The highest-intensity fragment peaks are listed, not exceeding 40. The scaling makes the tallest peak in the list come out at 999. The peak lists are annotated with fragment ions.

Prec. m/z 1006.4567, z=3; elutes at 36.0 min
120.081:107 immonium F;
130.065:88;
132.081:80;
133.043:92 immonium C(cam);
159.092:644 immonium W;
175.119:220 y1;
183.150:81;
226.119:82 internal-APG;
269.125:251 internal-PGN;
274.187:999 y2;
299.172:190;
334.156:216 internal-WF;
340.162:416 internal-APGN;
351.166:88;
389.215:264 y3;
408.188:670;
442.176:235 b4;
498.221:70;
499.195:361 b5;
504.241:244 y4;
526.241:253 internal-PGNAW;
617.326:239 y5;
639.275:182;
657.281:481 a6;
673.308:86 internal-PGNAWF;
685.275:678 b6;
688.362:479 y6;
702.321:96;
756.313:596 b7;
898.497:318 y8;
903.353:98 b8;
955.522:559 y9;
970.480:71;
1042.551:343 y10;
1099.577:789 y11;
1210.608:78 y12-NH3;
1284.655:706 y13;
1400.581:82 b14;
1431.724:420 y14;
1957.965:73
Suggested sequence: [-17.0265]-QLGC[+57.0215]GWAM[+15.9949]SAPGNAWFGQGSGPIALDDVR
Chance of being right: 98%
Elemental formula: C132H193N37O41S2 | Theoretical neutral mass: 3016.3596 Da | Error: -3.8 ppm | Matched intensity: 86% | Bonds covered: 18 of 28 | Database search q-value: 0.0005 | Observed mass: 3016.348 Da | Residues the ladder does not order: Q1-C4, S9-A14, G17-Q18, P22-I23

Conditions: The sample comes from Homo sapiens. The proteins underwent trypsin digestion. Acquired on Q Exactive HF.